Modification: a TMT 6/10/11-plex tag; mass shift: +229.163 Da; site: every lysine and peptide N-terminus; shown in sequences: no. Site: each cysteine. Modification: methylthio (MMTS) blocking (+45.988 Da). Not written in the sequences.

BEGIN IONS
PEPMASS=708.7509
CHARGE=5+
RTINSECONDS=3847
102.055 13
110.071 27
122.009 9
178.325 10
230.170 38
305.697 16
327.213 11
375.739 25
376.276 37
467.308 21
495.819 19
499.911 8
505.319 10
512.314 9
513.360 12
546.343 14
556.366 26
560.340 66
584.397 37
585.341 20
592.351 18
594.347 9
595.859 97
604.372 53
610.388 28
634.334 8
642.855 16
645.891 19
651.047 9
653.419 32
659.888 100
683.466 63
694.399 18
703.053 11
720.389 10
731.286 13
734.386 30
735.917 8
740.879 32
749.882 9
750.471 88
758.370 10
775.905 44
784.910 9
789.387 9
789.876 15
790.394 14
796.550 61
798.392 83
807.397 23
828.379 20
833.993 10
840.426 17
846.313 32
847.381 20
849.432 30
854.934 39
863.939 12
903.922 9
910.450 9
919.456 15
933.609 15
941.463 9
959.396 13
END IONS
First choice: LGLAVIHGEAQCTELDMDDGRHSPPM[+15.9949]VK
Conf.: 0.55
Not ruled out: LGLAVIHGEAQCTELDM[+15.9949]DDGRHSPPMVK, probability 0.30
Localization is not certain.
From protein: Phosphoribosyl pyrophosphate synthase-associated protein 1 (Prpsap1, Q9D0M1) | Residues: 193-220 | Species: Mus musculus | Observed mass: 3538.718 Da
Assignments (top candidate): 102.055 -> immonium E, 110.071 -> immonium H, 230.170 -> tag ion, 376.276 -> y1+, 467.308 -> b7++, 495.819 -> b8++, 513.360 -> b3+, 560.340 -> b9++, 584.397 -> b4+, 595.859 -> b10++, 604.372 -> y3-H2O+, 659.888 -> b11++, 683.466 -> b5+, 734.386 -> b12++, 775.905 -> b13-H2O++, 784.910 -> b13++, 796.550 -> b6+, 840.426 -> b14-H2O++, 849.432 -> b14++, 933.609 -> b7+

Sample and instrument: This one is from Mus musculus. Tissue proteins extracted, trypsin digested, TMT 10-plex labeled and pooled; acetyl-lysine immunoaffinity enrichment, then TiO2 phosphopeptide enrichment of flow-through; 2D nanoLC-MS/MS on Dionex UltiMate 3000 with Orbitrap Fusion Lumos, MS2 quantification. Enzyme: trypsin. What were the spectra measured on? Orbitrap Fusion Lumos.